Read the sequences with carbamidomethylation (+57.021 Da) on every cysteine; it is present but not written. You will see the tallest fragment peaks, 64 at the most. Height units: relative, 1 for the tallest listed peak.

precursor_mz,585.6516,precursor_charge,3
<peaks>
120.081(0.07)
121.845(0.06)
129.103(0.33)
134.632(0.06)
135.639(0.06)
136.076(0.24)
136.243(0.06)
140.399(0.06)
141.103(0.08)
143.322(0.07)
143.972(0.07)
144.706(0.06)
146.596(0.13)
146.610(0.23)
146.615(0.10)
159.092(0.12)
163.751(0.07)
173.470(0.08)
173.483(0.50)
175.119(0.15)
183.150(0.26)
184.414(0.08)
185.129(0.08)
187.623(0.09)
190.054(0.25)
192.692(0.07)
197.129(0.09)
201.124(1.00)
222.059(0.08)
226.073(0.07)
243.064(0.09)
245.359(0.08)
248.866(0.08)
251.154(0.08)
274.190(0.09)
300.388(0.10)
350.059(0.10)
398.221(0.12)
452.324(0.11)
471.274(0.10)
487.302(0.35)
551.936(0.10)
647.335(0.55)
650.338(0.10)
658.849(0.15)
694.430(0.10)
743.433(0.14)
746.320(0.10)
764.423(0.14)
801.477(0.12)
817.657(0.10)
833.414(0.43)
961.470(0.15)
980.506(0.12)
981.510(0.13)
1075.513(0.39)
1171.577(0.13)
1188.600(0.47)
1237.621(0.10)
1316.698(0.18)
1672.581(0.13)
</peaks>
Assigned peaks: 175.119 [y1]; 274.190 [y2]; 487.302 [y4]; 647.335 [y5]; 833.414 [y6]; 961.470 [y7]; 1075.513 [y8]; 1188.600 [y9]; 1316.698 [y10]; 658.849 [y10++]; 1171.577 [y9-NH3]; 650.338 [y10-NH3++]; 201.124 [a2]; 452.324 [int(LPIK)]; 694.430 [int(PIKLNQ)]; 159.092 [immonium W]
Possible identities:
- DLPIKLNQWCNVVR (0.99)
Modified residues: only the fixed ones | Precursor error: +1.8 ppm | From protein: Bifunctional glutamate/proline--tRNA ligase (EPRS1, P07814)

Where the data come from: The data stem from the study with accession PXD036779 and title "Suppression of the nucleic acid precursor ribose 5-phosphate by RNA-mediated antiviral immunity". The biological material was derived from Homo sapiens. Experimental condition: strain: HEK293 (PKR suppressed); material: cells; time: 48 h after transfection; extract: GFP-Trap pull-down, tryptic digest. Protease for the digest: trypsin. The peptides were measured on Orbitrap Fusion.